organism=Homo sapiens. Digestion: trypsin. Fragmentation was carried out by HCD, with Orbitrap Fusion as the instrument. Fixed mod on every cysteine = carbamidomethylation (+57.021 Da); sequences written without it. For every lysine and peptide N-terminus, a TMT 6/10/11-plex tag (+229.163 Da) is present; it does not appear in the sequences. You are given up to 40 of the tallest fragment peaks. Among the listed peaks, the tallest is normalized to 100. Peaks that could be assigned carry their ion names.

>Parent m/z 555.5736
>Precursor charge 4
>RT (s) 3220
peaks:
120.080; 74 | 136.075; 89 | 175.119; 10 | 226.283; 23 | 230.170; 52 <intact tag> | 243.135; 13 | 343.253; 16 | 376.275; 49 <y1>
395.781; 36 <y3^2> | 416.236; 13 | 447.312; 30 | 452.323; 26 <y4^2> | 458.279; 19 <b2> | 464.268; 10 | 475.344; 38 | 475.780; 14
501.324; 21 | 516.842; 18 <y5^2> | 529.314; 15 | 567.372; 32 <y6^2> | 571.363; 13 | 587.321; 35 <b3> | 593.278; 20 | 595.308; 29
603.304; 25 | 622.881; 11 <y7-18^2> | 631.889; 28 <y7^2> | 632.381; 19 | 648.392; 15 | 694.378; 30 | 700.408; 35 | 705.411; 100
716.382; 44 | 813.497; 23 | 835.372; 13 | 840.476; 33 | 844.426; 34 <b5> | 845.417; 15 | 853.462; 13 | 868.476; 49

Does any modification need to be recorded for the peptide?
None.

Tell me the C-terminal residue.
K, lysine.

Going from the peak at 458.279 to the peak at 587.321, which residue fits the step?
The separation is 129.042, consistent with glutamate (E) at residue mass 129.043.

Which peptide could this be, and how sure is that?
DLEEQIETELGKK
Chance of being right: 0.99

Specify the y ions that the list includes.
y1, y3, y4, y5, y6 and y7.

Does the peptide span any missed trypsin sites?
Yes: after K12 (1 in all).

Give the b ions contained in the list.
b2, b3 and b5.